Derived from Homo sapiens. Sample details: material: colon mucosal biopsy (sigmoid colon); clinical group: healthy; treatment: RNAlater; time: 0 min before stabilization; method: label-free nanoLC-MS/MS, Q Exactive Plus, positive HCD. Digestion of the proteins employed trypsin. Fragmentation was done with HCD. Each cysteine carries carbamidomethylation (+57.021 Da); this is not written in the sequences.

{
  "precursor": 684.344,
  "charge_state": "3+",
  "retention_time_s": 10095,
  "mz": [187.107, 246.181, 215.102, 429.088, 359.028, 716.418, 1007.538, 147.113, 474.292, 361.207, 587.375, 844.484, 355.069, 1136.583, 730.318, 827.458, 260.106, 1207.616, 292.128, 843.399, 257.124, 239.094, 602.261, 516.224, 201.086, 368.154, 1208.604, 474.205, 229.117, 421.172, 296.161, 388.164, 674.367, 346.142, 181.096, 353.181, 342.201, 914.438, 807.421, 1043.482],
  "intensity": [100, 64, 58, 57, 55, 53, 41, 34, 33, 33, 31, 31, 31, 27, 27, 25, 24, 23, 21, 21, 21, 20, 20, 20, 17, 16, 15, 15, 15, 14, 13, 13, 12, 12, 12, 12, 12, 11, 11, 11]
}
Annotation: 147.113 (y1+), 187.107 (a2+), 201.086 (internal AE), 215.102 (b2+), 229.117 (internal LD), 246.181 (y2+), 257.124 (internal QQ), 260.106 (internal MQ), 292.128 (internal YQ), 342.201 (internal LLD), 346.142 (b3+), 361.207 (y3+), 388.164 (internal MQQ), 421.172 (internal EYQ), 474.205 (b4+), 474.292 (y4+), 516.224 (internal MQQQ), 587.375 (y5+), 602.261 (b5+), 716.418 (y6+), 730.318 (b6+), 827.458 (y7-NH3+), 843.399 (b7+), 844.484 (y7+), 914.438 (b8+), 1007.538 (y8+), 1043.482 (b9+), 1136.583 (y9+), 1207.616 (y10+)
Best hit: DVMQQQLAEYQELLDVK with an M+1 precursor (probable, 90%)
Mods: none; Formula: C89H144N22O31S; Monoisotopic mass: 2049.0089 Da; Matched intensity: 76%; Backbone bonds with an ion: 15 of 16; Protein: Lamin-B2 (LMNB2, Q03252); Location: 365-381; Residues whose order the peaks leave open: D1-V2